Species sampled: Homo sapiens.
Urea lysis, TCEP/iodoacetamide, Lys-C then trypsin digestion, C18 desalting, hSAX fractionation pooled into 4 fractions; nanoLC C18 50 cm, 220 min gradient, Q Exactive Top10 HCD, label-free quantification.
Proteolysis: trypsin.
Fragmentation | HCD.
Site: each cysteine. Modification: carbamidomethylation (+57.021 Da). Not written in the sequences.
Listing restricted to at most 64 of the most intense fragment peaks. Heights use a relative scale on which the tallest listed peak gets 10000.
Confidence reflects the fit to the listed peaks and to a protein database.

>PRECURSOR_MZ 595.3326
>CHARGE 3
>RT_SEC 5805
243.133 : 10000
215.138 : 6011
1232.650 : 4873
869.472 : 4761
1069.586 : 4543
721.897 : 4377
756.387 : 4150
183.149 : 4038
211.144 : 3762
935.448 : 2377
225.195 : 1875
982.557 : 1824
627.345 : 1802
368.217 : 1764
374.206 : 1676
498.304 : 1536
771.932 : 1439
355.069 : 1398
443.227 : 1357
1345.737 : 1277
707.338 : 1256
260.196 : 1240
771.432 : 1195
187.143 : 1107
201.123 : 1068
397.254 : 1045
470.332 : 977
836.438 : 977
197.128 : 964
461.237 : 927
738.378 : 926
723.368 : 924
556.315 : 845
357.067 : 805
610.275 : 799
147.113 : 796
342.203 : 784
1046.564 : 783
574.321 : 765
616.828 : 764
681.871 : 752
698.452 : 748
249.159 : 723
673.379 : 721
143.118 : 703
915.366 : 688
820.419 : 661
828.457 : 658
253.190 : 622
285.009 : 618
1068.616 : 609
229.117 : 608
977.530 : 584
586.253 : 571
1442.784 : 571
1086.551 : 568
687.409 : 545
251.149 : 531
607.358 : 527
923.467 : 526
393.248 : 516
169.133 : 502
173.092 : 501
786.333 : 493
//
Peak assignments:
ion	m/z
y1 +K	147.113
y2 +L	260.196
y3 +H	397.254
y4 +T	498.304
y5 +Q[Deamidated]	627.345
y6 +E	756.387
y7 +L	869.472
y8 +L	982.557
y9 +S	1069.586
y10 +Y	1232.650
y10++	616.828
y11 +L	1345.737
y12 +P	1442.784
y12++	721.897
y13++ +V	771.432
b2 +IE	243.133
b3 +V	342.203
y6-H2O	738.378
a2	215.138
internal-VP-CO	169.133
internal-PL-CO	183.149
internal-VP	197.128
internal-SL	201.123
internal-PL	211.144
internal-EV	229.117
internal-HL	251.149
internal-PLY	374.206
internal-PLYS	461.237
internal-PLYSL	574.321
internal-PLYSLL	687.409
y13++ M+1	771.932
Putative IDs:
#1 IEVPLYSLLEQ[Deamidated]THLK (prob. 0.99)
Elemental formula: C83H134N18O25 | Theoretical neutral mass: 1782.9768 Da | Explained intensity: 70% | Protein: Heat shock protein 105 kDa (HSPH1, Q92598) | Species: Homo sapiens | Precursor neutral mass: 1782.976 Da